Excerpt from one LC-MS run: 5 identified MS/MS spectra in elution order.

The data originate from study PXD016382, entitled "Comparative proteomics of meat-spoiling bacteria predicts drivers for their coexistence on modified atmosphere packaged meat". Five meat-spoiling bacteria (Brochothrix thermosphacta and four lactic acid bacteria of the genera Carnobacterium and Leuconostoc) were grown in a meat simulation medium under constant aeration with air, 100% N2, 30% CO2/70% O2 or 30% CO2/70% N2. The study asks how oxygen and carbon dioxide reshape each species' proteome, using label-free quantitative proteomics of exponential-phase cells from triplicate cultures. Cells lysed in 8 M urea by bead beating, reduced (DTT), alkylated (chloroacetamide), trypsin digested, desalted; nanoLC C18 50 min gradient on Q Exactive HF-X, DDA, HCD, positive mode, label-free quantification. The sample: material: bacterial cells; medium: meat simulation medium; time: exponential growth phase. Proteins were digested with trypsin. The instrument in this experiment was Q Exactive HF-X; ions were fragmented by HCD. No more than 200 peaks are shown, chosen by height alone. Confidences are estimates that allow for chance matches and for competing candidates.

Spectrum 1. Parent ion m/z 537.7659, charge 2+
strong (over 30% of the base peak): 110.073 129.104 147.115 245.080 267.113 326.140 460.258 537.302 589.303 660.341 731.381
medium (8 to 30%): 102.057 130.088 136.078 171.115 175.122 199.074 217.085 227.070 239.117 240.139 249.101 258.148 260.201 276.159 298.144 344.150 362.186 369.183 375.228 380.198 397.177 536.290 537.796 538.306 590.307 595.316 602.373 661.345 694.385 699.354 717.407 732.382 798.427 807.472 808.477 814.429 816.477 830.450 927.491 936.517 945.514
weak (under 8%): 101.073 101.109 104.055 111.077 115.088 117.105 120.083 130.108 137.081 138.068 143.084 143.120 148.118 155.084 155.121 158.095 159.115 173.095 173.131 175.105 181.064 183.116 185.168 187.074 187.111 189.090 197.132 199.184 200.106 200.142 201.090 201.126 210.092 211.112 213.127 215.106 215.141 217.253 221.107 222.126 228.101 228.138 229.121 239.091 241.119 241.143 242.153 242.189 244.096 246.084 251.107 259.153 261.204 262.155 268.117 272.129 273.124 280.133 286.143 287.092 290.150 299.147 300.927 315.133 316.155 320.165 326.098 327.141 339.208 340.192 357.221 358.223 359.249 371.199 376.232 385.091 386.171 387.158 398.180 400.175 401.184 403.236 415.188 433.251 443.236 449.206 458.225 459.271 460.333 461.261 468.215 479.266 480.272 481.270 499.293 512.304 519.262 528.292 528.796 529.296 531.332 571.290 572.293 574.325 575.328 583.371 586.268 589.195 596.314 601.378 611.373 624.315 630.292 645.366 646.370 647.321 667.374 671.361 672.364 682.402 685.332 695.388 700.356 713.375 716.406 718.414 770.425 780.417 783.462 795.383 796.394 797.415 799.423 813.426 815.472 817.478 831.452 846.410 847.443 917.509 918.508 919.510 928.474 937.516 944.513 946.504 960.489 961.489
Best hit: EDVAAEGLDR 0.99
Molecular formula: C43H71N13O19 | Monoisotopic mass: 1073.4989 Da | Residues the ladder does not order: E1-D2
Peaks accounted for: 102.06: a1, 115.09: int AA-28, 143.08: int AA, 143.12: int VA-28, 158.10: y1-17, 171.12: int VA, 173.10: int AE-28, 175.12: y1, 187.07: int EG, 187.11: int DV-28, 201.09: int AE, 201.13: int LD-28, 215.11: int DV, 217.09: a2, 227.07: b2-18, 229.12: int LD, 242.15: int VAA, 245.08: b2, 246.08: b2 isotope, 272.13: int AAE, 273.12: y2-17, 286.14: int DVA, 290.15: y2, 316.16: a3, 326.14: b3-18, 327.14: b3-18 isotope, 344.15: b3, 371.20: int VAAE, 397.18: b4-18, 398.18: b4-18 isotope, 403.24: y3, 415.19: b4, 443.24: y4-17, 460.26: y4, 461.26: y4 isotope, 468.22: b5-18, 571.29: y5-18, 572.29: y5-18 isotope, 589.30: y5, 590.31: y5 isotope, 660.34: y6, 661.35: y6 isotope, 713.38: y7-18, 731.38: y7, 732.38: y7 isotope, 813.43: y8-17, 830.45: y8, 831.45: y8 isotope
Likely co-fragmented peptide: HEIVGYVEK/2 at m/z 537.29, with 147.12: y1, 267.11: b2, 276.16: y2, 375.23: y3, 380.20: b3, 479.27: b4, 536.29: b5, 595.32: y5, 694.39: y6, 699.35: b6, 798.43: b7, 807.47: y7, 936.52: y8

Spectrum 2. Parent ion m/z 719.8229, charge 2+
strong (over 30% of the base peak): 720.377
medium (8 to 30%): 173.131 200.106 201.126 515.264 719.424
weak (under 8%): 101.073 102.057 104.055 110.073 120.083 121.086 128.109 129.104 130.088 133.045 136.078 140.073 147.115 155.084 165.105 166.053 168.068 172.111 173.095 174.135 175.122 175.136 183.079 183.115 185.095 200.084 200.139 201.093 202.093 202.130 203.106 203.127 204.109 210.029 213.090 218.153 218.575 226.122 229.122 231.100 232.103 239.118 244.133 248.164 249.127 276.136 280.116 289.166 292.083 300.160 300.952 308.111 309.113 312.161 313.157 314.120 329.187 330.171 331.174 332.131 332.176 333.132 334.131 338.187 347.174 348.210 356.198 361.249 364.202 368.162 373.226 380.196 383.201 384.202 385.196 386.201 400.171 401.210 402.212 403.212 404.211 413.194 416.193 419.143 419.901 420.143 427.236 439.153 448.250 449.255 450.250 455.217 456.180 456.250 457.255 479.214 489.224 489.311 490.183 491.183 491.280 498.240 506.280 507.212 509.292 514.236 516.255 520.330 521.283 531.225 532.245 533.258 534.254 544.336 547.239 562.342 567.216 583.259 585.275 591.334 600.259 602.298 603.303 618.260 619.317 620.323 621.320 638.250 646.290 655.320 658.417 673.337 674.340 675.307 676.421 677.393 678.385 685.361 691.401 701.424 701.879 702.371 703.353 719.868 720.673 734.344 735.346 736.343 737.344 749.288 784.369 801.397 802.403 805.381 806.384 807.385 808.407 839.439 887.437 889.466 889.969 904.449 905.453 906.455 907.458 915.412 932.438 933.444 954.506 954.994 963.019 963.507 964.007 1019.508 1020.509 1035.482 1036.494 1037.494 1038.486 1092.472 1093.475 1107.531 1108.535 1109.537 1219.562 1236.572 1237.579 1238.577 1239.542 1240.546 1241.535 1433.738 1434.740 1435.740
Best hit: AQFC[+57.0215]MQASPENR 0.99
Molecular formula: C58H91N19O20S2 | Monoisotopic mass: 1437.6129 Da | Residues the ladder does not order: A1-Q2, P9-E10
Peaks accounted for: 101.07: imm(Q), 102.06: imm(E), 104.06: imm(M), 120.08: imm(F), 121.09: imm(F) isotope, 133.05: imm(C(cam)), 172.11: a2, 175.12: y1, 183.08: b2-17, 200.11: b2, 289.17: y2, 347.17: b3, 420.14: int C[+57.0215]MQ, 439.15: int FC[+57.0215]M, 479.21: a4, 490.18: b4-17, 491.18: int C[+57.0215]MQA, 498.24: y4-17, 507.21: b4, 515.26: y4, 567.22: int QFC[+57.0215]M, 585.28: y5-17, 602.30: y5, 603.30: y5 isotope, 638.25: b5, 655.32: y6-18, 673.34: y6, 674.34: y6 isotope, 749.29: b6-17, 784.37: y7-17, 801.40: y7, 802.40: y7 isotope, 915.41: y8-17, 932.44: y8, 933.44: y8 isotope, 1092.47: y9, 1093.48: y9 isotope, 1239.54: y10, 1240.55: y10 isotope
Likely co-fragmented peptide: TVEAMVADGNTEAK/2 at m/z 718.35, with 147.12: y1, 201.13: b2, 218.15: y2, 330.17: b3, 401.21: b4, 448.25: y4, 619.32: y6, 734.34: y7, 805.38: y8, 904.45: y9

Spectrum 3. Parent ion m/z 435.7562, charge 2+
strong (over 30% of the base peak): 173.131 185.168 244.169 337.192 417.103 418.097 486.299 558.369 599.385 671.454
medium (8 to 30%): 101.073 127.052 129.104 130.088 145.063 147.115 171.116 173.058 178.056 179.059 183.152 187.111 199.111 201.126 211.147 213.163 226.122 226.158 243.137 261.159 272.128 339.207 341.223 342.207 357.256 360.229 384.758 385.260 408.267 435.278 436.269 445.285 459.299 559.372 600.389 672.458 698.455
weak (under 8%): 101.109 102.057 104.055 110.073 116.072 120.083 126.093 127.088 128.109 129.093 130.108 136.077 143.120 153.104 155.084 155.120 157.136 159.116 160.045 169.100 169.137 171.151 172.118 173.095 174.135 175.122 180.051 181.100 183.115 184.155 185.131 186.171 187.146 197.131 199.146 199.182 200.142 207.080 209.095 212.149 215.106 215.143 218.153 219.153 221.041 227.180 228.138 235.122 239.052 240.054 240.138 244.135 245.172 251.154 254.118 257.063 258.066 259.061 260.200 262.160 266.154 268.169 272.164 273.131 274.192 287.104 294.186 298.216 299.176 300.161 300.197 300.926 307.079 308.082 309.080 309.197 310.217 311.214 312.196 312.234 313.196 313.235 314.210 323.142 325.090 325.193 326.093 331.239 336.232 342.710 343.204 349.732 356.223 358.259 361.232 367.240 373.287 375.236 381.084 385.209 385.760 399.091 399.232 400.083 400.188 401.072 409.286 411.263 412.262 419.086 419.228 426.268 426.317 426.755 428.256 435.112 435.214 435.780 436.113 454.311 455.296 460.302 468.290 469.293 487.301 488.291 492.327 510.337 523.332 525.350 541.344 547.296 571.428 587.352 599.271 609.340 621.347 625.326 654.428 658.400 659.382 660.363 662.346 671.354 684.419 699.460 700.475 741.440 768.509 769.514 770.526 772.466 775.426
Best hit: GDVIELPK 0.99
Molecular formula: C39H67N9O13 | Monoisotopic mass: 869.4858 Da | Residues the ladder does not order: G1-D2
Peaks accounted for: 101.11: imm(K), 102.06: imm(E), 129.10: y1-18, 130.09: y1-17, 130.11: y1-18 isotope, 145.06: a2, 147.12: y1, 173.06: b2, 226.16: y2-18, 244.14: a3, 244.17: y2, 245.17: y2 isotope, 254.12: b3-18, 272.13: b3, 273.13: b3 isotope, 300.20: y5(2+), 342.21: int VIE, 349.73: y6(2+), 356.22: int IEL, 357.26: y3, 358.26: y3 isotope, 426.76: prec-18(2+), 455.30: int VIEL, 468.29: y4-18, 469.29: y4-18 isotope, 486.30: y4, 487.30: y4 isotope, 599.39: y5, 600.39: y5 isotope, 609.34: b6-18, 698.46: y6, 699.46: y6 isotope
Likely co-fragmented peptide: TVIINIAK/2 at m/z 436.29, with 201.13: b2, 218.15: y2, 314.21: b3, 331.24: y3, 445.29: y4, 541.34: b5, 558.37: y5, 654.43: b6, 671.45: y6, 770.53: y7

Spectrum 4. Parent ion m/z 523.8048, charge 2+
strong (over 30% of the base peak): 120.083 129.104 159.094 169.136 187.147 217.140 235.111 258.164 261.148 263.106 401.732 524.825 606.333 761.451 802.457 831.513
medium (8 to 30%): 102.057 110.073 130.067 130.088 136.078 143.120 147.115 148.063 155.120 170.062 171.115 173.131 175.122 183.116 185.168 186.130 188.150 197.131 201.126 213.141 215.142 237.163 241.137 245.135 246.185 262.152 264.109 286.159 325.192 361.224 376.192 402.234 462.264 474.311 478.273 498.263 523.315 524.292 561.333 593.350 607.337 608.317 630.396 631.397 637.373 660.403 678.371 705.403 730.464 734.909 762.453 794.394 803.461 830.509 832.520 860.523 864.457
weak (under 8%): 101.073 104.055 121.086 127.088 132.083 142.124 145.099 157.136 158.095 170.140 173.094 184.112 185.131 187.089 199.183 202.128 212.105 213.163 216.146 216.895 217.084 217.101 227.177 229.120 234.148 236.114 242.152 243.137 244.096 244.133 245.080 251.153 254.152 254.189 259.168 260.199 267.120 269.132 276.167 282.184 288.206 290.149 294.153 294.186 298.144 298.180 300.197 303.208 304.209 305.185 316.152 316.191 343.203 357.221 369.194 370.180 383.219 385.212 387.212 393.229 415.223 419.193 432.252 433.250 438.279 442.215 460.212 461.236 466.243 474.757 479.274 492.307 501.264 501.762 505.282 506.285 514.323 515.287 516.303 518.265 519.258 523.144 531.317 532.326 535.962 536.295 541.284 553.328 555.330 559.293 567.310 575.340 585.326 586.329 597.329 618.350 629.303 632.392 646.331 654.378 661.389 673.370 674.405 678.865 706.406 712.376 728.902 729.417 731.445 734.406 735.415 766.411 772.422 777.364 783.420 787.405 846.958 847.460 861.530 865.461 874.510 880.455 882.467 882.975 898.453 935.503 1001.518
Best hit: WVTVVSEVK 0.90
Molecular formula: C49H79N11O14 | Monoisotopic mass: 1045.5808 Da | Residues the ladder does not order: S6-E7
Peaks accounted for: 102.06: imm(E), 129.10: y1-18, 130.09: y1-17, 147.12: y1, 159.09: imm(W), 246.19: y2, 258.16: a2, 259.17: a2 isotope, 286.16: b2, 357.22: y3-18, 369.19: b3-18, 387.21: b3, 462.26: y4, 515.29: prec-17(2+), 561.33: y5, 660.40: y6, 761.45: y7, 762.45: y7 isotope, 783.42: b7-18, 860.52: y8, 861.53: y8 isotope
Likely co-fragmented peptide: TITVVVEGVK/2 at m/z 522.83, with 215.14: b2, 303.21: y3, 316.19: b3, 432.25: y4, 630.40: y6, 830.51: y8

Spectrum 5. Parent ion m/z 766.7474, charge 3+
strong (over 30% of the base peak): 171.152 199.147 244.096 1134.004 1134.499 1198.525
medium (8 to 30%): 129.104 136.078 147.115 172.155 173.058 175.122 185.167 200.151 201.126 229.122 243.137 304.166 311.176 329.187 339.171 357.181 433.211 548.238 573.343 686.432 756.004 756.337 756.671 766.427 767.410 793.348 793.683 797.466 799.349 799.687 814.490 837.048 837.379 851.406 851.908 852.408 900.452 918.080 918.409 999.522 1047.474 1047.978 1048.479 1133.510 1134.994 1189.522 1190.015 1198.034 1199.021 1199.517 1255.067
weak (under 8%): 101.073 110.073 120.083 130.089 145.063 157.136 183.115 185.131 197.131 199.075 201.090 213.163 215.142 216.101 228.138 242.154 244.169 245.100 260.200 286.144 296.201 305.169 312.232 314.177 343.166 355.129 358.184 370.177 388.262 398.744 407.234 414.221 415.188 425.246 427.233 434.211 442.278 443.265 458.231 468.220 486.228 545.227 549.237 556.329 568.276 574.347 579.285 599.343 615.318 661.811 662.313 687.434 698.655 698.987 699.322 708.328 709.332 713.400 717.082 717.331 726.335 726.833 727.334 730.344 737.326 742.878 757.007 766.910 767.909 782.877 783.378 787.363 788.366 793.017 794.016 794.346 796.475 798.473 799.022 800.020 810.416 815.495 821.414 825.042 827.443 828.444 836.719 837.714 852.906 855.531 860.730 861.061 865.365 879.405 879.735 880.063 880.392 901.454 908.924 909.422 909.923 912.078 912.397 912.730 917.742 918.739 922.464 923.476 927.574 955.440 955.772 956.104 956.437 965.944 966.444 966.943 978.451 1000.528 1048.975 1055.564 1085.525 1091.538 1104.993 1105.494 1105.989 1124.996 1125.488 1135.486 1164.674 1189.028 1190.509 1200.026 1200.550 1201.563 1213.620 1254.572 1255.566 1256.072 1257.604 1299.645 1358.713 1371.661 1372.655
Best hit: DLKEINNLDSDNIQIGQQLK 0.90
Molecular formula: C97H164N28O36 | Monoisotopic mass: 2297.1863 Da | Residues the ladder does not order: D1-L2, K3-I5, D9-D11, G16-Q17
Peaks accounted for: 101.07: imm(Q), 129.10: y1-18, 130.09: y1-17, 147.12: y1, 201.13: a2, 229.12: b2, 260.20: y2, 388.26: y3, 414.22: b7(2+), 573.34: y5, 574.35: y5 isotope, 599.34: b5, 686.43: y6, 687.43: y6 isotope, 713.40: b6, 742.88: b13(2+), 797.47: y7-17, 798.47: y7-17 isotope, 810.42: b7-17, 814.49: y7, 815.50: y7 isotope, 827.44: b7, 828.44: b7 isotope, 927.57: y8, 1257.60: b11, 1358.71: y12, 1371.66: b12, 1372.66: b12 isotope